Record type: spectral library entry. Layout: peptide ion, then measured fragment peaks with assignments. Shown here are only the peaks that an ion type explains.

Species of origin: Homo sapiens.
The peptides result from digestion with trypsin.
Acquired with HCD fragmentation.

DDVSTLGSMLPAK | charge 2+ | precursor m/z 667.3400
129.10 10 y1-H2O
130.09 3 y1-NH3
147.11 14 y1
203.07 13 a2
218.15 3 y2
231.06 33 b2
297.19 3 y3-H2O
302.14 11 a3
315.17 5 y6-NH3++
315.20 100 y3
330.13 27 b3
389.19 4 internal-LGSM
399.15 5 b4-H2O
417.16 3 b4
428.29 14 y4
500.20 5 b5-H2O
559.33 4 y5
613.28 5 b6-H2O
646.36 13 y6
703.38 60 y7
757.34 3 b8-H2O
816.46 23 y8
917.51 16 y9
1004.55 44 y10
Posterior probability: 0.99

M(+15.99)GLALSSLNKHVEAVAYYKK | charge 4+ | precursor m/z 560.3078
110.07 7 imm H
129.10 100 y1-H2O
130.09 13 y1-NH3
136.08 58 imm Y
143.12 12 internal-GL-CO
147.11 31 y1
157.13 63 internal-LA-CO
171.11 11 internal-GL
177.07 8 a2
185.13 44 internal-LA
201.13 6 internal-LS
205.07 24 b2
207.11 6 internal-AY-CO
229.12 8 internal-VE
235.11 10 internal-AY
242.15 24 internal-GLA
254.15 37 b3-CH4SO
275.21 24 y2
290.15 13 a3
292.17 41 internal-YK
318.15 61 b3
325.19 11 b4-CH4SO
336.69 12 y5++
386.23 10 y6++
389.19 22 b4
421.25 5 y3-NH3
438.27 56 y3
477.27 6 y8-H2O++
502.28 6 b5
535.80 9 y9++
544.31 41 precursor-CH4SO++++
544.56 48 precursor-CH4SO++++ 13C
544.81 44 precursor-CH4SO++++ 13C2
550.64 8 y14+++
601.33 65 y4
604.33 13 y10++
641.03 23 y17+++
672.37 89 y5
725.40 11 y12++
771.44 13 y6
842.48 37 y7
868.97 32 y15++
971.52 30 y8
Posterior probability: 0.99